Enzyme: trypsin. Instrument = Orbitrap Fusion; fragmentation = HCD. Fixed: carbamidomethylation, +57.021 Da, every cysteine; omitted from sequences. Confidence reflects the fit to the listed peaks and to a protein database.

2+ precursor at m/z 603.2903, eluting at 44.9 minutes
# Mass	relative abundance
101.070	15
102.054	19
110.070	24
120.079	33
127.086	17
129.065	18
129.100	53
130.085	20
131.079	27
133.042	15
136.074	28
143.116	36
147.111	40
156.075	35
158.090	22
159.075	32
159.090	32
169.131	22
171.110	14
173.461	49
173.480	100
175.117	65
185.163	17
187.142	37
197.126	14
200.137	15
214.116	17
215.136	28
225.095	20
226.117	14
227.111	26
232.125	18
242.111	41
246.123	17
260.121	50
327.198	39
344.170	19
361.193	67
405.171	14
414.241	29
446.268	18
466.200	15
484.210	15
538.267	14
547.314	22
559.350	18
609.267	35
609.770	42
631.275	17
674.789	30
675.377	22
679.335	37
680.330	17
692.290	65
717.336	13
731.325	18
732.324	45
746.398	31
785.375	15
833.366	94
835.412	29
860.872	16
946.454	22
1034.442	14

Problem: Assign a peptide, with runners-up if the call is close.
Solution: TGTITTFEQAH (confidence 0.90)

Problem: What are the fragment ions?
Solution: {"833.366": "y7", "260.121": "b3", "732.324": "y6", "242.111": "b3-H2O", "156.075": "y1", "120.079": "immonium F", "159.075": "b2", "131.079": "a2", "227.111": "y2", "110.070": "immonium H", "946.454": "y8", "102.054": "immonium E", "232.125": "a3", "631.275": "y5", "101.070": "immonium Q", "484.210": "y4", "466.200": "y4-H2O", "405.171": "internal-FEQ"}